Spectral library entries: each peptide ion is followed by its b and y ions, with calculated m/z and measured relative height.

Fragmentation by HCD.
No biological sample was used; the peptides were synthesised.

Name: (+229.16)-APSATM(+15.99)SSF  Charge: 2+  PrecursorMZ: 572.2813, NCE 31
(166.086,35) y_1
(253.118,26) y_2
(301.207,20) b_1
(340.150,3) y_3
(485.292,20) b_3
(556.329,76) b_4
(657.377,100) b_5
(804.412,42) b_6
(891.444,18) b_7
(978.476,3) b_8

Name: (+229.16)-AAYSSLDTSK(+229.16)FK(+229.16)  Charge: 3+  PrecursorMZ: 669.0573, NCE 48
(301.207,100) b_1
(372.244,82) b_2
(376.276,40) y_1
(440.805,3) y_3 2+
(484.321,2) y_4 2+
(523.344,29) y_2
(534.845,8) y_5 2+
(535.308,33) b_3
(592.358,2) y_6 2+
(622.340,20) b_4
(709.372,16) b_5
(822.456,4) b_6
(937.483,13) b_7
(967.634,2) y_4
(1038.531,2) b_8

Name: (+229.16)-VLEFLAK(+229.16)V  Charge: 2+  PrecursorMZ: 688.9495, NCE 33
(329.239,100) b_1
(330.236,13) y_4 2+
(442.323,45) b_2
(475.344,30) y_2
(546.381,47) y_3
(571.365,65) b_3
(630.410,91) b_7 2+
(659.465,31) y_4
(718.434,32) b_4
(806.534,45) y_5
(831.518,29) b_5
(902.555,22) b_6
(935.576,33) y_6
(1048.660,60) y_7

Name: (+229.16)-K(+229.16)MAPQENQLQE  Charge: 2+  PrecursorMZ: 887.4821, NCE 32
(276.119,7) y_2
(389.203,3) y_3
(507.812,11) b_5 2+
(572.333,18) b_6 2+
(587.428,11) b_1
(629.355,38) b_7 2+
(693.384,100) b_8 2+
(718.469,12) b_2
(749.926,34) b_9 2+
(789.506,27) b_3
(813.956,18) b_10 2+
(985.458,2) y_8
(1014.617,5) b_5
(1143.660,6) b_6
(1257.703,7) b_7
(1385.761,4) b_8
(1498.845,2) b_9

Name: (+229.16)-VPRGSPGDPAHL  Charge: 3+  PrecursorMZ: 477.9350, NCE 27
(132.102,1) y_1
(269.161,24) y_2
(291.700,2) b_3 2+
(329.239,2) b_1
(340.198,2) y_3
(353.680,1) y_7 2+
(363.727,1) b_5 2+
(437.251,22) y_4
(440.764,1) b_7 2+
(498.277,100) b_8 2+
(546.804,8) b_9 2+
(582.322,74) b_10 2+
(650.852,2) b_11 2+
(706.352,1) y_7

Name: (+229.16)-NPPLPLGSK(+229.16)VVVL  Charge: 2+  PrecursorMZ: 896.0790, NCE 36
(231.170,3) y_2
(344.213,100) b_1
(441.266,16) b_2
(538.319,2) b_3
(570.881,3) y_9 2+
(651.403,17) b_4
(675.950,1) y_11 2+
(681.929,18) b_9 2+
(724.476,39) y_12 2+
(731.463,23) b_10 2+
(780.997,23) b_11 2+
(786.565,3) y_5
(830.532,10) b_12 2+
(861.540,2) b_6
(873.597,3) y_6
(930.619,6) y_7
(1043.703,1) y_8
(1140.755,21) y_9
(1253.839,2) y_10
(1350.892,5) y_11
(1447.945,16) y_12

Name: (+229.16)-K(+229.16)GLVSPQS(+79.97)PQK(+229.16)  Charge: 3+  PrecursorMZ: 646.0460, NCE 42
(294.218,5) b_1 2+
(301.197,23) y_3 2+
(322.728,27) b_2 2+
(376.276,100) y_1
(379.270,91) b_3 2+
(428.805,63) b_4 2+
(472.321,79) b_5 2+
(504.334,31) y_2
(520.847,4) b_6 2+
(584.876,19) b_7 2+
(587.428,19) b_1
(601.387,100) y_3
(644.450,20) b_2
(646.844,7) y_9 2+
(757.534,36) b_3
(856.602,27) b_4
(943.634,23) b_5

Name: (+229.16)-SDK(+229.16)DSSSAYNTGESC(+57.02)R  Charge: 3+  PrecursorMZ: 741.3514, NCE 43
(175.119,50) y_1
(317.202,22) b_1
(335.150,10) y_2
(395.247,12) b_3 2+
(422.182,56) y_3
(432.229,62) b_2
(452.761,100) b_4 2+
(496.277,12) b_5 2+
(539.793,21) b_6 2+
(551.224,7) y_4
(583.309,40) b_7 2+
(608.246,28) y_5
(618.827,51) b_8 2+
(700.359,22) b_9 2+
(709.293,22) y_6
(757.380,13) b_10 2+
(823.336,22) y_7
(836.415,6) b_12 2+
(895.912,7) y_14 2+
(986.400,13) y_8
(1024.468,7) b_15 2+
(1057.437,10) y_9
(1144.469,6) y_10
(1318.533,16) y_12

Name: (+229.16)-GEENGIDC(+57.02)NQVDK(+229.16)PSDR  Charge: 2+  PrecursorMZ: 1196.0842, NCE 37
(175.119,41) y_1
(287.192,10) b_1
(290.146,3) y_2
(377.178,2) y_3
(416.234,28) b_2
(474.231,32) y_4
(545.277,21) b_3
(659.320,22) b_4
(716.341,24) b_5
(724.362,4) y_10 2+
(829.425,13) b_6
(831.489,100) y_5
(866.928,2) y_13 2+
(944.452,40) b_7
(946.516,8) y_6
(959.472,3) b_13 2+
(1045.584,3) y_7
(1104.483,6) b_8
(1109.028,5) b_16 2+
(1173.642,2) y_8
(1218.526,8) b_9
(1287.685,4) y_9
(1346.584,9) b_10
(1445.653,5) b_11
(1447.716,17) y_10
(1560.680,17) b_12
(1562.743,4) y_11
(1732.849,2) y_13

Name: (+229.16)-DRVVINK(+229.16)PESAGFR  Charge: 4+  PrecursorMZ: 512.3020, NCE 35
(175.119,75) y_1
(251.153,49) b_2 2+
(300.687,6) b_3 2+
(322.187,4) y_2
(345.197,39) b_1
(350.221,8) b_4 2+
(379.209,6) y_3
(382.190,24) y_7 2+
(428.612,37) b_7 3+
(450.246,8) y_4
(463.785,16) b_6 2+
(501.298,16) b_2
(503.977,59) b_9 3+
(532.987,20) b_10 3+
(537.278,55) y_5
(556.666,31) b_11 3+
(560.819,31) y_8 2+
(568.004,35) y_13 3+
(575.674,100) b_12 3+
(617.841,65) y_9 2+
(624.696,67) b_13 3+
(642.414,6) b_7 2+
(666.321,12) y_6
(674.383,39) y_10 2+
(723.917,12) y_11 2+
(763.373,71) y_7
(773.451,14) y_12 2+
(863.007,10) b_12 2+
(926.562,4) b_6

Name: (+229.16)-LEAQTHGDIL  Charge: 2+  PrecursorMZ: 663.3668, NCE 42
(132.102,1) y_1
(245.186,4) y_2
(343.254,29) b_1
(455.253,17) b_6 2+
(472.297,66) b_2
(483.764,21) b_7 2+
(541.277,72) b_8 2+
(543.334,69) b_3
(554.293,6) y_5
(655.341,1) y_6
(671.393,100) b_4
(772.440,58) b_5